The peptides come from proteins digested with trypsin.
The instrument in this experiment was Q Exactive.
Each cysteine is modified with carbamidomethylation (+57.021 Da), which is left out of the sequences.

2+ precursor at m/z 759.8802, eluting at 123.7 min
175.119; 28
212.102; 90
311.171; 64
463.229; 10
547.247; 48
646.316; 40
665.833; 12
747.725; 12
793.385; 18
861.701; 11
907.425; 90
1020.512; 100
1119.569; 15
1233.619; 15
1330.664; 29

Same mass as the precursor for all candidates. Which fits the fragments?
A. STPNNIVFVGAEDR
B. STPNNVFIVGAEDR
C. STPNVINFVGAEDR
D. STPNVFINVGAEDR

C - STPNVINFVGAEDR. Matched b and y ion counts: 8 for A, 7 for B, 10 for C and 8 for D.

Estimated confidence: near certain
Interpreted peaks: 1020.512: y9 | 907.425: y8 | 212.102: internal-PN | 311.171: internal-PNV | 547.247: y5 | 646.316: y6 | 1330.664: y12 | 175.119: y1 | 793.385: y7 | 1119.569: y10 | 1233.619: y11 | 665.833: y12++